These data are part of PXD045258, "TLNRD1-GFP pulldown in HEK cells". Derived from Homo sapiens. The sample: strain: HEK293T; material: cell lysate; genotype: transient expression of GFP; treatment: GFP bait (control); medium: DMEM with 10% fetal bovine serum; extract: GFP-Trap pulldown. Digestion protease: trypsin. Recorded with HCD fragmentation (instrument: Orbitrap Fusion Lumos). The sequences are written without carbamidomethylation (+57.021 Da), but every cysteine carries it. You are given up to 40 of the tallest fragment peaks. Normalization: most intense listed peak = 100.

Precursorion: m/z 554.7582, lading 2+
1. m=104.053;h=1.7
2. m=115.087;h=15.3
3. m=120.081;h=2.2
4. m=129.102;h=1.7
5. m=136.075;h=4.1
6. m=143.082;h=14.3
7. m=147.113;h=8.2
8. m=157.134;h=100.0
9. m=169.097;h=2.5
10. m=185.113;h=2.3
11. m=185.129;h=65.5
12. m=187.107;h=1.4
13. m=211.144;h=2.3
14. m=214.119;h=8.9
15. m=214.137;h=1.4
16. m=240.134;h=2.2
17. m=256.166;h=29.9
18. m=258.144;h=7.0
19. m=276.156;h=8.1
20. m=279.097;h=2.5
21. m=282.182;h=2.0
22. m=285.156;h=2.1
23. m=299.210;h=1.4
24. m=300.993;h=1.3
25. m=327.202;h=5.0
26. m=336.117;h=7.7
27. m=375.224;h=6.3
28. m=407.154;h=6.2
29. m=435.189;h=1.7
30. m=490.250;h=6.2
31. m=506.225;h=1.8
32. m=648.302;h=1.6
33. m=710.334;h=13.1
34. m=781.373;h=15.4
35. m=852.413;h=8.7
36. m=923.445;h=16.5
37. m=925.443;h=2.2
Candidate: no confident match